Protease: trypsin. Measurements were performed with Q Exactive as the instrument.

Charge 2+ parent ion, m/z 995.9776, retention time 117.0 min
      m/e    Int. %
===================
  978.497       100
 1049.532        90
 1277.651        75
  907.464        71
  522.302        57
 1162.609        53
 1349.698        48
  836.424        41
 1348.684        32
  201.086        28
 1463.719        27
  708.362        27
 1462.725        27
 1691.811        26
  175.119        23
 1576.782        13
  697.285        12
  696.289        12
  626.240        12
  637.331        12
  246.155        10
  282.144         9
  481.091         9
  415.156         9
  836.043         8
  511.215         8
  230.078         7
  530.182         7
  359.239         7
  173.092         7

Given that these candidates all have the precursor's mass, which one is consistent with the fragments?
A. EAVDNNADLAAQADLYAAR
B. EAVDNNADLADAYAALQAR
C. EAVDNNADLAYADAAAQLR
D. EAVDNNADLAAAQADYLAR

Candidate D, EAVDNNADLAAAQADYLAR. Matched b and y fragment ions: 13 for A, 11 for B, 10 for C and 17 for D.

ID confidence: confident
Peaks accounted for:
- y1, 175.119
- y2, 246.155
- y3, 359.239
- y4, 522.302
- y5, 637.331
- y6, 708.362
- y7, 836.424
- y8, 907.464
- y9, 978.497
- y10, 1049.532
- y11, 1162.609
- y12, 1277.651
- y13, 1348.684
- y14, 1462.725
- y15, 1576.782
- y16, 1691.811
- b2, 201.086
- b3-H2O, 282.144
- b5-H2O, 511.215
- b6-NH3, 626.240
- b7-H2O, 696.289
- b7-NH3, 697.285
- a2, 173.092
- int DN, 230.078
- int DNNA, 415.156
- y13 isotope, 1349.698
- y14 isotope, 1463.719